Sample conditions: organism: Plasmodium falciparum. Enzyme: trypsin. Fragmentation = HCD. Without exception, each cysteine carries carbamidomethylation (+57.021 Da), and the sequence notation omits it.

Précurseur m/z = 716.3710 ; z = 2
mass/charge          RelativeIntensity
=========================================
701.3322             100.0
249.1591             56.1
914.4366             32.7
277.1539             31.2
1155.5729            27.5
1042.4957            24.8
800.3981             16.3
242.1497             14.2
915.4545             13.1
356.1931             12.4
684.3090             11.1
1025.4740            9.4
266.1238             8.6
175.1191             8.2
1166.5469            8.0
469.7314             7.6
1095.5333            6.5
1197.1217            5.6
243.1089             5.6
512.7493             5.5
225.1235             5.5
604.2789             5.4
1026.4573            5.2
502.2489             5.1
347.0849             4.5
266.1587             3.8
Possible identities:
* YIIQNVPNNNSR (99%)
Modifications: none
Error: +0.6 ppm
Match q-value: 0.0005
What each peak is: 175.1191 (y_1 +R), 604.2789 (y_5), 701.3322 (y_6 +P), 800.3981 (y_7 +V), 914.4366 (y_8 +N), 1042.4957 (y_9 +Q), 1155.5729 (y_10 +I), 277.1539 (b_2 +YI), 684.3090 (y_6-NH3), 1025.4740 (y_9-NH3), 512.7493 (y_9-H2O++), 249.1591 (a_2), 242.1497 (int. IQ), 243.1089 (int. QN), 356.1931 (int. IQN), 915.4545 (y_8 iso1)